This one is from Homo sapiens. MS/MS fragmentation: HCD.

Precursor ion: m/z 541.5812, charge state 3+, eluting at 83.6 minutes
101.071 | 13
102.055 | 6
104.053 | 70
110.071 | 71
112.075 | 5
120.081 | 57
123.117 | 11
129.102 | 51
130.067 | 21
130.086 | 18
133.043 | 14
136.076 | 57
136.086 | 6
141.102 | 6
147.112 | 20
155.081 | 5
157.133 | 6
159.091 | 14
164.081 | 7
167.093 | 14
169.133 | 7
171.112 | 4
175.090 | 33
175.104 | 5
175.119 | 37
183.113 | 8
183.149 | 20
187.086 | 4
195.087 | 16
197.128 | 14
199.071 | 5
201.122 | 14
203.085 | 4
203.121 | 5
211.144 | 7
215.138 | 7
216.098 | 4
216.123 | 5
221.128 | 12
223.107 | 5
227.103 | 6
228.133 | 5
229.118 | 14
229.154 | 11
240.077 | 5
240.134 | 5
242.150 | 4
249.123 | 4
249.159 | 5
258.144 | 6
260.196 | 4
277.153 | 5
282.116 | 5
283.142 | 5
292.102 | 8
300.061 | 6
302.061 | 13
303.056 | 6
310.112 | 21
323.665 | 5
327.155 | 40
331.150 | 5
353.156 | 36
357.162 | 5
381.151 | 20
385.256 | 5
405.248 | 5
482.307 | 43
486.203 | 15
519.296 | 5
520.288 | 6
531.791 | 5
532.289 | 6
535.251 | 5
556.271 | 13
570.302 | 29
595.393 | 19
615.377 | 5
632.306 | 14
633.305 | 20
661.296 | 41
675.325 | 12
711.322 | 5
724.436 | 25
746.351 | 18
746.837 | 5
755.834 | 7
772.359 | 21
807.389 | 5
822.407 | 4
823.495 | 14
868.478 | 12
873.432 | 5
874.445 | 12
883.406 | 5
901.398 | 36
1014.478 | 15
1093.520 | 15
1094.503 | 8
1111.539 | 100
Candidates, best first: {"MADGHPLESDTFFR": 0.99}
Modified residues: none | Calculated mass: 1621.7195 Da | Share of listed intensity explained: 38% | Cleavages seen: 8 of 13 | From protein: Fascin-3 (FSCN3, Q9NQT6) | Location: 327-340 | Organism: Homo sapiens | Observed mass: 1621.722 Da | Stretches of unproven order: D3-H5, S9-D10, T11-F13
Ions assigned: Imm-E = 102.055 | Imm-M = 104.053 | Imm-H = 110.071 | Imm-F = 120.081 | a2+ = 175.090 | y1+ = 175.119 | b2+ = 203.085 | int. DGH = 310.112 | int. ADGH = 381.151 | y9++ = 556.271 | y4+ = 570.302 | y13++ = 746.351 | y6+ = 772.359 | y7+ = 901.398 | y8+ = 1014.478 | y9-H2O+ = 1093.520 | y9-NH3+ = 1094.503 | y9+ = 1111.539